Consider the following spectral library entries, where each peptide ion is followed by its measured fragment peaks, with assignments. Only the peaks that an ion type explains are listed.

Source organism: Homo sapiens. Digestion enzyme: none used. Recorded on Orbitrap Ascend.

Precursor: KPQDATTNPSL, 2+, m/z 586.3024
157.097|9 <internal PS-CO>,
167.082|3 <internal PS-H2O>,
185.093|8 <internal PS>,
219.135|5 <y2>,
298.177|5 <y3-H2O>,
316.187|34 <y3>,
419.708|5 <b8-H2O++>,
428.711|3 <b8++>,
477.241|3 <b9++>,
540.280|3 <b5>,
641.324|4 <b6>,
724.364|6 <b7-H2O>,
742.374|9 <b7>,
838.407|9 <b8-H2O>,
839.390|12 <b8-NH3>,
856.417|100 <b8>
Confidence: 0.99

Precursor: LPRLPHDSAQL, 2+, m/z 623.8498
132.102|3 <y1>,
242.151|4 <y2-H2O>,
243.135|3 <y2-NH3>,
415.237|5 <b7++>,
458.755|12 <b8++>,
480.330|3 <b4>,
714.443|5 <b6>,
767.370|4 <y7>,
829.470|6 <b7>,
987.537|29 <b9>,
1115.597|49 <b10>,
1133.610|7 <y10>,
1246.690|100 <p>
Confidence: 0.99

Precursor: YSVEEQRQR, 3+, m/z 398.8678
136.076|87 <Y immonium>,
175.119|18 <y1>,
223.108|5 <a2>,
414.703|5 <y6-NH3++>,
423.215|8 <y6++>,
699.351|6 <y5-NH3>,
944.493|31 <y7>,
1031.519|100 <y8>
Confidence: 0.99

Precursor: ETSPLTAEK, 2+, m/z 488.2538
129.102|33 <y1-H2O>,
213.087|9 <b2-H2O>,
347.194|9 <y3>,
373.208|14 <y7++>,
448.241|28 <y4>,
561.324|12 <y5>,
658.378|100 <y6>,
745.411|35 <y7>
Confidence: 0.99